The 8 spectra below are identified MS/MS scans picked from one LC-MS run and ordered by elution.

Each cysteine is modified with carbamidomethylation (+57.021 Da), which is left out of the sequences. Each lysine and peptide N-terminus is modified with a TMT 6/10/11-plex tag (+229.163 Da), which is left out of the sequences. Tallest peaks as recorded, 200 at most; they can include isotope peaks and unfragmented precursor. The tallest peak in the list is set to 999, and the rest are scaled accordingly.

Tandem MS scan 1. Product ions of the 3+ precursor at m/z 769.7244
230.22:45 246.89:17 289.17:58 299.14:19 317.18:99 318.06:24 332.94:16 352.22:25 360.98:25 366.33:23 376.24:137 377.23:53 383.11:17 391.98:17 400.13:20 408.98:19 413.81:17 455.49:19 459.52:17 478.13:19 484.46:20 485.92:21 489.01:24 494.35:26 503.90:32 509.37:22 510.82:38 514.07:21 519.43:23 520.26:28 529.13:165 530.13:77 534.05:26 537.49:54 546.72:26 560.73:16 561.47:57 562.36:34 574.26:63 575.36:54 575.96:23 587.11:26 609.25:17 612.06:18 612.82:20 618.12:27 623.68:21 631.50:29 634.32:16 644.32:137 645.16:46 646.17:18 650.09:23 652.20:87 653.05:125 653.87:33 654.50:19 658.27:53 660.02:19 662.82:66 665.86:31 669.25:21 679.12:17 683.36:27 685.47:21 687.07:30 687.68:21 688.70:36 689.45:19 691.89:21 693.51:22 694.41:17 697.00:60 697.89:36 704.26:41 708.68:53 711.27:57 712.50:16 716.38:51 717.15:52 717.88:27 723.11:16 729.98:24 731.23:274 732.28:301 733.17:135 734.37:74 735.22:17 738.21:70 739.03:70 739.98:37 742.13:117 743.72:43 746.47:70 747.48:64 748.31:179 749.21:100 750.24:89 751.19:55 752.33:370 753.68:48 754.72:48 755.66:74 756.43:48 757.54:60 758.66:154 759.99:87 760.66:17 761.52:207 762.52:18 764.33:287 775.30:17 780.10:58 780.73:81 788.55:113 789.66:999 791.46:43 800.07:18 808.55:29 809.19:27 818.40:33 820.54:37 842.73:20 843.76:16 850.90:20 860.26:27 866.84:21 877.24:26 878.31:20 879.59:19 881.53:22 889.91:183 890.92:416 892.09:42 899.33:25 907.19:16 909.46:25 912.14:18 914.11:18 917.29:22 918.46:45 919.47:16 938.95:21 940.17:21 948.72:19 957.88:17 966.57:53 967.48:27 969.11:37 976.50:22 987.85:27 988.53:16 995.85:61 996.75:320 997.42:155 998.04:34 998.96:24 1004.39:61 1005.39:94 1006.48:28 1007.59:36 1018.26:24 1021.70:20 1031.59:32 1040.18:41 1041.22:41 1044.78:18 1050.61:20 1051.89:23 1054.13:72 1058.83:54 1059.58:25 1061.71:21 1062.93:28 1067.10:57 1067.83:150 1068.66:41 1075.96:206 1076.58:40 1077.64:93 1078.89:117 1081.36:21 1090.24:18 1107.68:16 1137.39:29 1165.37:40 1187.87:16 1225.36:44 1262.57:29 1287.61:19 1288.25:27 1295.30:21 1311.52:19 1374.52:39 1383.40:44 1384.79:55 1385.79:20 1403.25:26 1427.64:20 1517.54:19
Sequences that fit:
#1 SPDSDSVSPGPQRPPPSSQR | fairly confident
Calculated monoisotopic mass: 2306.1454 Da
Precursor mass error: +2.6 ppm
From protein: Zinc finger RNA binding protein 2 (Zfr2, E9Q5M4)
Location: 130-149
Organism: Mus musculus
Peak annotations:
b1: 317.18
b3: 529.13
b3 13C: 530.13
y5: 574.26
y12²⁺: 652.20
b5: 731.23
b13-H2O²⁺: 761.52
b6: 818.40
y17²⁺: 889.91
b7: 917.29
b8: 1004.39

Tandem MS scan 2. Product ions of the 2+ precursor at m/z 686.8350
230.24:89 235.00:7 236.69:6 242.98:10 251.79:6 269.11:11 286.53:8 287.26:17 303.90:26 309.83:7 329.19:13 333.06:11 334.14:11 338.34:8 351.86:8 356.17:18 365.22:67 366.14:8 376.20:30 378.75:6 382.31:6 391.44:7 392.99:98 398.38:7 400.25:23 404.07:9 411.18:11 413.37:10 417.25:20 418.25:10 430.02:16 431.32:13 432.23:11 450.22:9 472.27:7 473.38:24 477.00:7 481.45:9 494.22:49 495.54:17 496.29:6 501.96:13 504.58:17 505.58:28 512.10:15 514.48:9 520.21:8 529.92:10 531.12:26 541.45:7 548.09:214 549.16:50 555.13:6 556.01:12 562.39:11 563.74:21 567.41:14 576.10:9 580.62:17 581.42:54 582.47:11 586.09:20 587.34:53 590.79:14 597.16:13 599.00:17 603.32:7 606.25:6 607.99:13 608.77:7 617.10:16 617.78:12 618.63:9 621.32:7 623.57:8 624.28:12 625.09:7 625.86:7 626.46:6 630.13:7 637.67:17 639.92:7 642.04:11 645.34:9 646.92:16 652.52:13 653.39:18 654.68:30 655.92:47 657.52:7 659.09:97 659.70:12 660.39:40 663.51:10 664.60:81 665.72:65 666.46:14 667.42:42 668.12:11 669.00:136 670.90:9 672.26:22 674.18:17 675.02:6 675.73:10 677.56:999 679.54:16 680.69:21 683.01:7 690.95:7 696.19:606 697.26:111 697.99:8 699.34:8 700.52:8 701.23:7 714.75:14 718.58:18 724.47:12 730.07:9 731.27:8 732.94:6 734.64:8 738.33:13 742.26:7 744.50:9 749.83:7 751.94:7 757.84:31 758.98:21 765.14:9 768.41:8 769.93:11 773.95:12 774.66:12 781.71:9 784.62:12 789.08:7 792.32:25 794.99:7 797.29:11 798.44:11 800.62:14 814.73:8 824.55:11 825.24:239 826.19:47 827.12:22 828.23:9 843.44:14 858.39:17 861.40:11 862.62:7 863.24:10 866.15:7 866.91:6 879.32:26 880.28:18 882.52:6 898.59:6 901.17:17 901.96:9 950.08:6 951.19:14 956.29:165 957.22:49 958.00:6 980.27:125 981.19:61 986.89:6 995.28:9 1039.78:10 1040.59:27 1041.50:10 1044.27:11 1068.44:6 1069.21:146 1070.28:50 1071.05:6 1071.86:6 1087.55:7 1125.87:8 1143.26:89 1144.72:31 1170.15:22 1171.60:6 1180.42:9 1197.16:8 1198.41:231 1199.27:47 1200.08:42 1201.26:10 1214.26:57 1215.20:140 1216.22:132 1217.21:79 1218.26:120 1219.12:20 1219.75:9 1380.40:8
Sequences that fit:
#1 YTSDEMLER | confident
Calculated monoisotopic mass: 1371.6543 Da
Precursor mass error: +0.8 ppm
From protein: Actin-binding LIM protein 3 (Ablim3, Q69ZX8)
Location: 335-343
Organism: Mus musculus
Peak annotations:
y2: 303.90
a1: 365.22
b1: 392.99
y3: 417.25
b2: 494.22
y4-NH3: 531.12
y4: 548.09
y4 13C: 549.16
y5-H2O: 659.09
precursor-H2O²⁺: 677.56
b4: 696.19
b4 13C: 697.26
y6: 792.32
b5: 825.24
b5 13C: 826.19
y7: 879.32
y7 13C: 880.28
b6: 956.29
b6 13C: 957.22
y8: 980.27
y8 13C: 981.19
b8: 1198.41
b8 13C: 1199.27

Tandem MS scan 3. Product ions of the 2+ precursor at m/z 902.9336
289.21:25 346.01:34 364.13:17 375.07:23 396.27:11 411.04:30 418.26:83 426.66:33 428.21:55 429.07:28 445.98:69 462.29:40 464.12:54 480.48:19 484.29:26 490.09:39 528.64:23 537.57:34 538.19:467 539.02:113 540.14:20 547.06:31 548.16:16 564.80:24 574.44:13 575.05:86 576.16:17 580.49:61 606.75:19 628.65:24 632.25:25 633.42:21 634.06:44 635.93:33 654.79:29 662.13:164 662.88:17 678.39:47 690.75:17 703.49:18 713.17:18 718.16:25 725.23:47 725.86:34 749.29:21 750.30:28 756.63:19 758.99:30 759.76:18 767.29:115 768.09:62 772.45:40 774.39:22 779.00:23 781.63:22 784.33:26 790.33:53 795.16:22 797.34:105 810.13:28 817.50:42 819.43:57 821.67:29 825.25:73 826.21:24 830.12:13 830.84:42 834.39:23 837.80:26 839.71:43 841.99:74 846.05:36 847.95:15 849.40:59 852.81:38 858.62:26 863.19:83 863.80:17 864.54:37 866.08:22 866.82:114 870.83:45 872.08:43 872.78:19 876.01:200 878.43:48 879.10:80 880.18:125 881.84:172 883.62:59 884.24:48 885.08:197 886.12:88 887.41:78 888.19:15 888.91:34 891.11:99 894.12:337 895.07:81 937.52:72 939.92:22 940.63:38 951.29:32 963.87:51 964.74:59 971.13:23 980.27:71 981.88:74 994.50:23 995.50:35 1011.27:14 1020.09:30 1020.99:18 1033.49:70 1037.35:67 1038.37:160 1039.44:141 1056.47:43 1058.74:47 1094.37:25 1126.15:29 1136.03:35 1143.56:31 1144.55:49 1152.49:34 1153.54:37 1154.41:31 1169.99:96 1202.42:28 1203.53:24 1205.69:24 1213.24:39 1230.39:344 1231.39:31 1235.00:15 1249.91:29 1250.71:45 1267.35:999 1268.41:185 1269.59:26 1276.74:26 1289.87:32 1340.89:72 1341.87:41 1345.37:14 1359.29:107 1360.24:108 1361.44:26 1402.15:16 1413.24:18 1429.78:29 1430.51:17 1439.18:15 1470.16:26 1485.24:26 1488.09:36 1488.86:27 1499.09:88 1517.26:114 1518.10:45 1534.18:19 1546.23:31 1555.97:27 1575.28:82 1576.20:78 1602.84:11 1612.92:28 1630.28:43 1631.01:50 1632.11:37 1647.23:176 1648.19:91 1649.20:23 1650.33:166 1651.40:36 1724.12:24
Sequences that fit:
#1 SEESYNVNDYSLR | confident
Calculated monoisotopic mass: 1803.8478 Da
Precursor mass error: +2.7 ppm
Peak annotations:
y3: 375.07
a2: 418.26
b2-H2O: 428.21
b2: 445.98
y4: 538.19
y4 13C: 539.02
a3: 547.06
b3: 575.05
b3 13C: 576.16
b4: 662.13
y6: 767.29
a5: 797.34
b5: 825.25
b5 13C: 826.21
precursor-H2O²⁺: 894.12
y8: 980.27
b7: 1038.37
b8: 1152.49
y10: 1230.39
y10 13C: 1231.39
b9: 1267.35
b9 13C: 1268.41
y11: 1359.29
y11 13C: 1360.24
b11: 1517.26
b11 13C: 1518.10

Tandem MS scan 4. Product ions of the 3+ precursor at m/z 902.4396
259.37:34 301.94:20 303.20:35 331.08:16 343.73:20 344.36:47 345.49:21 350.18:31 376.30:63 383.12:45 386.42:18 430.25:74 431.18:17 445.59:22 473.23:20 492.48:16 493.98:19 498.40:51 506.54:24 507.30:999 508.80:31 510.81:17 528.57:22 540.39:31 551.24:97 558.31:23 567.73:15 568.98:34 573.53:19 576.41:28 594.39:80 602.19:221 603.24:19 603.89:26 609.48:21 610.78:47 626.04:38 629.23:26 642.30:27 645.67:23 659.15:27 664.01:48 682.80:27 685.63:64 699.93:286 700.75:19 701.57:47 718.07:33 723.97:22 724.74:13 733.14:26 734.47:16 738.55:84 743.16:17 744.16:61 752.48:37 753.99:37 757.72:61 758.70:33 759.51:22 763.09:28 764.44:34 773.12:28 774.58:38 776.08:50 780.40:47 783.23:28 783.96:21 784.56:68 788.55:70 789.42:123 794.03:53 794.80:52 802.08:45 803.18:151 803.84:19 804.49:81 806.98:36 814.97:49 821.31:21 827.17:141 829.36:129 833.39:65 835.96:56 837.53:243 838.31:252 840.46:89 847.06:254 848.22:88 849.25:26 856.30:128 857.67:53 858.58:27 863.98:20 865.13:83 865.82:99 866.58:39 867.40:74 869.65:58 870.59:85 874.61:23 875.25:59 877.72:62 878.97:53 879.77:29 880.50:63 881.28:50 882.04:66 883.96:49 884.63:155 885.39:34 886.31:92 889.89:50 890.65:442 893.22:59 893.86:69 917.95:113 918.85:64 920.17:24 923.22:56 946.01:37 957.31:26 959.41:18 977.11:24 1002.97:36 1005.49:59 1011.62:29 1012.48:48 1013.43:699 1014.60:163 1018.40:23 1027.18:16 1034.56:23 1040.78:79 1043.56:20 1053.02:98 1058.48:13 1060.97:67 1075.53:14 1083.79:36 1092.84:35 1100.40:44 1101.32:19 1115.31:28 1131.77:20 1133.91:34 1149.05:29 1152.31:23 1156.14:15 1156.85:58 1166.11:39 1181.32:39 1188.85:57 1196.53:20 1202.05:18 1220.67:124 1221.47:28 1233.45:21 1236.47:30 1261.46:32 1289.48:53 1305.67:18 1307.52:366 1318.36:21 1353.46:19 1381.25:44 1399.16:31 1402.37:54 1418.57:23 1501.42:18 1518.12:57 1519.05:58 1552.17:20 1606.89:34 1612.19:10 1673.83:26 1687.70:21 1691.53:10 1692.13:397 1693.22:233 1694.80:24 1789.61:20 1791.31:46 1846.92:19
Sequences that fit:
#1 SADVDSLSESSPNSSPGPCPEK | confident
Calculated monoisotopic mass: 2704.2903 Da
Precursor mass error: +2.4 ppm
From protein: Adropin (ENHO, Q6UWT2)
Location: 38-59
Organism: Homo sapiens
Peak annotations:
y1: 376.30
y7²⁺: 507.30
y8²⁺: 551.24
y9²⁺: 594.39
y3 or b4: 602.19
y11²⁺: 699.93
b14²⁺: 803.18
b6: 804.49
b15-H2O²⁺ or b15-NH3²⁺: 838.31
b15²⁺: 847.06
y7: 1013.43
y7 13C: 1014.60
y8: 1100.40
y8 13C: 1101.32
b10: 1220.67
b11: 1307.52

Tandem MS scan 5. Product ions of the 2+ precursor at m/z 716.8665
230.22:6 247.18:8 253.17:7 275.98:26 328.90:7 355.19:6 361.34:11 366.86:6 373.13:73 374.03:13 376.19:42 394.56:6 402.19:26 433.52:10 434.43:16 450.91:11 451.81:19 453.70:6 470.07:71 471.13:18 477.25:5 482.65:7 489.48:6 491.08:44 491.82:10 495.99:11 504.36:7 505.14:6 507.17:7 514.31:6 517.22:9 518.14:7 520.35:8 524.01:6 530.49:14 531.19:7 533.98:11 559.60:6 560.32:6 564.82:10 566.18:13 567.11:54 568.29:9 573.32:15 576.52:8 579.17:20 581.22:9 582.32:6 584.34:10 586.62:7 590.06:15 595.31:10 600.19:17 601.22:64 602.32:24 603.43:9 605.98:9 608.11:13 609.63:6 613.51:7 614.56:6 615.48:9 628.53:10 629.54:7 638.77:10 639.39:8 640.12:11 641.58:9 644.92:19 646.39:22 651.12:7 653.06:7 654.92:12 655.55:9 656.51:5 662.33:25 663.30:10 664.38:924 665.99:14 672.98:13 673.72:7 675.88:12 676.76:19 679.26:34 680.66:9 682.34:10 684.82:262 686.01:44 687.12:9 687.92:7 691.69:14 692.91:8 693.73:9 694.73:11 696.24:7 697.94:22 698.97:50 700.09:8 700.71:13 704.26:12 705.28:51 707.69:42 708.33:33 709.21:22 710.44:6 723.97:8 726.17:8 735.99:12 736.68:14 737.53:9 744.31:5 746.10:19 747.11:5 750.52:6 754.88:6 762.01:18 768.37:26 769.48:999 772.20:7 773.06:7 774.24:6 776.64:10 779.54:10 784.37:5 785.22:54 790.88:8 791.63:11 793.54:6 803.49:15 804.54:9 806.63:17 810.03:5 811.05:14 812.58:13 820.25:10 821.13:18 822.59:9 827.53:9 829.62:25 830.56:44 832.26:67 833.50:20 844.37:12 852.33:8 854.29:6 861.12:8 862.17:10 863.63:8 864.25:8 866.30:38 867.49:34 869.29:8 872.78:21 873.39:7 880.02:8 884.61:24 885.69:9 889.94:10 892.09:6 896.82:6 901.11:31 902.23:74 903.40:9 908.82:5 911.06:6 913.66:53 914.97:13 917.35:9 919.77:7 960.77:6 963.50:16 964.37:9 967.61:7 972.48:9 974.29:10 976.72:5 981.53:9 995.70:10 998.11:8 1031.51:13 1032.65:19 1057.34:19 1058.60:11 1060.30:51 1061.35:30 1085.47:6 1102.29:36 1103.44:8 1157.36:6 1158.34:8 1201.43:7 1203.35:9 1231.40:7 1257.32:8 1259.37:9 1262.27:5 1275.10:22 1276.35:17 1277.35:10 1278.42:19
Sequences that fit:
#1 GWQPAPPPPPC | confident
Calculated monoisotopic mass: 1431.7172 Da
Precursor mass error: +0.9 ppm
Peak annotations:
y2: 275.98
y3: 373.13
y3 13C: 374.03
y4: 470.07
y4 13C: 471.13
y5: 567.11
y5 13C: 568.29
b3: 601.22
b3 13C: 602.32
y6: 664.38
precursor-H2O²⁺: 707.69
b5: 769.48
y8: 832.26
b6: 866.30
b8: 1060.30
b8 13C: 1061.35

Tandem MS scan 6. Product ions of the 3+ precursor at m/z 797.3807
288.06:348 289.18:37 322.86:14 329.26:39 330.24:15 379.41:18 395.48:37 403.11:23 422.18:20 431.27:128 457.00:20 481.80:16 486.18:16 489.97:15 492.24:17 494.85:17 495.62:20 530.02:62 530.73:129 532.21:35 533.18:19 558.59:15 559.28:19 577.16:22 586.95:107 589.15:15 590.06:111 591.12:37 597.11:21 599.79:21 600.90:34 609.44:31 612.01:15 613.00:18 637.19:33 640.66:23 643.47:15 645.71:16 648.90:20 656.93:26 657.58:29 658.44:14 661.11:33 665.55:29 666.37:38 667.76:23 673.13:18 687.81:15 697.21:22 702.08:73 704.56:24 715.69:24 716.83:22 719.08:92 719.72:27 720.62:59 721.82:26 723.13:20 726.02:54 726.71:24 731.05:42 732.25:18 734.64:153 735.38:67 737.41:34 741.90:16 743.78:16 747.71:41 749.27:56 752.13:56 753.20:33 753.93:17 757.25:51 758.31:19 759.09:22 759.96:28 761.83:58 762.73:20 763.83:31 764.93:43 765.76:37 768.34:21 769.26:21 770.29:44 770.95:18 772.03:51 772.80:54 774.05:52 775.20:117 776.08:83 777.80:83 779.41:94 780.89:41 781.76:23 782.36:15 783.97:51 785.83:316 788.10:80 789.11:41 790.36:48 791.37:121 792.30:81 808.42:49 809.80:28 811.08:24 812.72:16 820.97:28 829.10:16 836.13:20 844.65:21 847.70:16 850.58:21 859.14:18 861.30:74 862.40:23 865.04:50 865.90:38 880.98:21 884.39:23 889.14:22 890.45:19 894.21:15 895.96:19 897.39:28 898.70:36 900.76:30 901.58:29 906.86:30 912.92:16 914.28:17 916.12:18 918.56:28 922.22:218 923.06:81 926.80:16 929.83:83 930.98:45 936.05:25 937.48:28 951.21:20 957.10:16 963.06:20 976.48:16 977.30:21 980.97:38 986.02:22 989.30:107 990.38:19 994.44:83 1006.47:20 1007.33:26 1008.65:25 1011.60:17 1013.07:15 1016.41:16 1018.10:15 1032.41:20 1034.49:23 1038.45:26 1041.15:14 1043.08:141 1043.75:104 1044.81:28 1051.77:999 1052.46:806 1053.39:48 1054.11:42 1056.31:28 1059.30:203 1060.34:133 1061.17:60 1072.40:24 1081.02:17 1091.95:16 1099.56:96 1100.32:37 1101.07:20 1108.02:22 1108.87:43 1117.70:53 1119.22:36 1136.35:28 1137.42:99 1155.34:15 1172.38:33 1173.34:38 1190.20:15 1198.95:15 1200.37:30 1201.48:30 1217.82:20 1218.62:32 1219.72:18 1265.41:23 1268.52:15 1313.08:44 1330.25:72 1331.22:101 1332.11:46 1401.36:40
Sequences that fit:
#1 MNDEAAQAGTLHFNEEDLR | confident
Calculated monoisotopic mass: 2389.1171 Da
Precursor mass error: +1.3 ppm
From protein: Proenkephalin-B (Pdyn, O35852)
Location: 142-160
Organism: Mus musculus
Peak annotations:
y2: 288.06
y3: 403.11
b6²⁺: 431.27
b8²⁺ or y8²⁺: 530.73
y9²⁺: 586.95
b3: 590.06
b3 13C: 591.12
y5: 661.11
b4: 719.08
b12²⁺: 734.64
y6: 775.20
precursor-H2O³⁺: 791.37
b6: 861.30
b6 13C: 862.40
y7: 922.22
y7 13C: 923.06
b15²⁺: 929.83
b7: 989.30
b7 13C: 990.38
b16²⁺: 994.44
b17-H2O²⁺: 1043.08
b17²⁺: 1051.77
y8: 1059.30
b18-H2O²⁺: 1099.56
y9: 1172.38

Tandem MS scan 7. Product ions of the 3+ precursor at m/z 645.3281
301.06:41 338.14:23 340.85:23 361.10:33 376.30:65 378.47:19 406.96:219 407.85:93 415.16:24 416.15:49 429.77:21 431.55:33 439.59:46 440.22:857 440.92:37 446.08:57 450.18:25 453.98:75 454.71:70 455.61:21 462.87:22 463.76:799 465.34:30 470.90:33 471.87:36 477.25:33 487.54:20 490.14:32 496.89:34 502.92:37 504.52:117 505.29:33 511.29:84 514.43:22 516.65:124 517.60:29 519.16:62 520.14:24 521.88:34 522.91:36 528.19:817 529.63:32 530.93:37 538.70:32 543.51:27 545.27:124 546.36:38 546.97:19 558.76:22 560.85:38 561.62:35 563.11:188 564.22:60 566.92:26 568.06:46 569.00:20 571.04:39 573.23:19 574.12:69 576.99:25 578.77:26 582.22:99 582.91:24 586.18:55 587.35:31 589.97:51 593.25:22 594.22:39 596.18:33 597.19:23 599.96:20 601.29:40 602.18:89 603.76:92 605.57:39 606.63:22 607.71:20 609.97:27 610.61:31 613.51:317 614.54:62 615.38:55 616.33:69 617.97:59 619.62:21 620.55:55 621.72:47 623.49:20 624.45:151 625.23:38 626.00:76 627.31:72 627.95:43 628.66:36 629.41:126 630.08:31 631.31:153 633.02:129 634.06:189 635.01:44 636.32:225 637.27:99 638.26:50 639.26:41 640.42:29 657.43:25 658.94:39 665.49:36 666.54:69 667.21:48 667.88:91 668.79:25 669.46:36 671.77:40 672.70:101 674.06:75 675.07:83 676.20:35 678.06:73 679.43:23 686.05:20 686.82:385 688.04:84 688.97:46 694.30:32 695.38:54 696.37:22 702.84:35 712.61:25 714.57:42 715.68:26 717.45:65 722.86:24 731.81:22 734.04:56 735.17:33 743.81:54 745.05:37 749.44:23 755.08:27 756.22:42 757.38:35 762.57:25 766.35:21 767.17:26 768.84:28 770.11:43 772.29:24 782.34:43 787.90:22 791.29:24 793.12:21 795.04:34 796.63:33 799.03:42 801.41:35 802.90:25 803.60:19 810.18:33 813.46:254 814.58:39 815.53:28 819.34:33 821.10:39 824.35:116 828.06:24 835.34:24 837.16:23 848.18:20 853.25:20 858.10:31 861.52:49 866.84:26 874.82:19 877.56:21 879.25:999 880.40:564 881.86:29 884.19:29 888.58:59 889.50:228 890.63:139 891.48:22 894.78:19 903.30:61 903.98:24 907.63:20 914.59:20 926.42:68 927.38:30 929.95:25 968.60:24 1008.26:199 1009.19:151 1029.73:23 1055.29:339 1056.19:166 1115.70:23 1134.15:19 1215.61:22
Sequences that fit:
#1 SVEGPGGLEPSLDEYR | confident
Calculated monoisotopic mass: 1932.9632 Da
Precursor mass error: -0.4 ppm
From protein: Protein FAM171A2 (Fam171a2, A2A699)
Location: 445-460
Organism: Mus musculus
Peak annotations:
y2: 338.14
b2: 416.15
y7²⁺: 440.22
b8²⁺: 463.76
y8²⁺: 504.52
b9²⁺: 528.19
b3: 545.27
b3 13C: 546.36
y4: 582.22
b4: 602.18
b12-H2O²⁺: 667.88
b6: 756.22
b7: 813.46
b7 13C: 814.58
y7: 879.25
b8: 926.42
b8 13C: 927.38
y8: 1008.26
y8 13C: 1009.19
b9: 1055.29
b9 13C: 1056.19

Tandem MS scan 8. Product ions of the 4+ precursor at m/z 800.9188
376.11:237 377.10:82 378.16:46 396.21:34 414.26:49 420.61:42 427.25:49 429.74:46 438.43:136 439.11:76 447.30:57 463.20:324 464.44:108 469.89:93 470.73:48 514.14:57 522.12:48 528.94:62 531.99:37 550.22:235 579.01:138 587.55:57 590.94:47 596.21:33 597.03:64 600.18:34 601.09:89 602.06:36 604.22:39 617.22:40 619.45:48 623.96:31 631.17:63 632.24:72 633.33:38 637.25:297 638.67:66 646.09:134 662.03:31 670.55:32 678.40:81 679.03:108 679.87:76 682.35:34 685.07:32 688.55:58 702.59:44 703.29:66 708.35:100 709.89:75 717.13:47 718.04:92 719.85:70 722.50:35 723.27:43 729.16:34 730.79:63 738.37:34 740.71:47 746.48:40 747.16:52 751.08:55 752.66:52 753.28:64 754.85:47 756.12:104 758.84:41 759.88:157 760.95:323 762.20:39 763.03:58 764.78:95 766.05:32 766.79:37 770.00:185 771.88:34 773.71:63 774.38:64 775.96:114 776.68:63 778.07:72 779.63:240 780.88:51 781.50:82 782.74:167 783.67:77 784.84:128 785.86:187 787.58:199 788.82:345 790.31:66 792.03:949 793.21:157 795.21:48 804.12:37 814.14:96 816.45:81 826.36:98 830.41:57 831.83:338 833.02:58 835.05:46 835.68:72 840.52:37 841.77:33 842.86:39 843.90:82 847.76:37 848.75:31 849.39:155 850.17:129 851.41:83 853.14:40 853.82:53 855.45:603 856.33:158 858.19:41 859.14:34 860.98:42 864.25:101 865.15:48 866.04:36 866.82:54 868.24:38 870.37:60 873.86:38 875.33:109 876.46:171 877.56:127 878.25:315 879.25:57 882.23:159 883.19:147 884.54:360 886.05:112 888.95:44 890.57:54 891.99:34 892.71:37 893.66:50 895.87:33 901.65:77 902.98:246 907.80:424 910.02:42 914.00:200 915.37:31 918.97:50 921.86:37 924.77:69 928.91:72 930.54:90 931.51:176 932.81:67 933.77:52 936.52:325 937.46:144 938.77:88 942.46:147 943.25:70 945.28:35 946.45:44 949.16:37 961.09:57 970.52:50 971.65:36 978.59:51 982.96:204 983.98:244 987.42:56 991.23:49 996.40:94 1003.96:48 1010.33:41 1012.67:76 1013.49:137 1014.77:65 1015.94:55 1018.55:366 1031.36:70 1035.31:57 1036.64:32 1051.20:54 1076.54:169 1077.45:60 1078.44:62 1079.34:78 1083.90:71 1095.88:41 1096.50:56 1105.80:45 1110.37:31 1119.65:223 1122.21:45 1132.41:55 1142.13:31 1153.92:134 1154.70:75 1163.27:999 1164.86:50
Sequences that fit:
#1 LTEAPSCSVSISHVGPIADSSPAASSSK | confident
Calculated monoisotopic mass: 3199.6437 Da
Precursor mass error: +0.8 ppm
From protein: PHD finger protein 24 (Phf24, Q80TL4)
Location: 328-355
Organism: Mus musculus
Peak annotations:
y1: 376.11
y1 13C: 377.10
y2: 463.20
y3: 550.22
y4: 637.25
y5: 708.35
y22³⁺: 792.03
b14²⁺: 849.39
y7: 876.46
b15²⁺: 878.25
y17²⁺: 914.00
b17²⁺: 982.96
b18²⁺: 1018.55
b20²⁺: 1119.65
b21²⁺: 1163.27

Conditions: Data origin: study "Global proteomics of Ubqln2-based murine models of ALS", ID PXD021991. Species in the dataset: Homo sapiens and Mus musculus. The study asks how loss or mutation of the proteasome shuttle UBQLN2, linked to familial ALS/FTD, changes the proteome of mouse neural tissue. This dataset is one TMT10-plex of hippocampus from Ubqln2 knockout and wild-type littermate male mice. It was split into 12 high-pH reversed-phase fractions, each analysed by SPS-MS3. Sample conditions: material: hippocampus; tmt channels: Ubqln2 knockout and wild type littermates mixed; method: TMT10-plex SPS-MS3, Orbitrap Fusion; fraction: 6. The proteins were cleaved with trypsin. Fragmentation = CID. Low-resolution MS/MS; allow 0.5 m/z on fragment masses.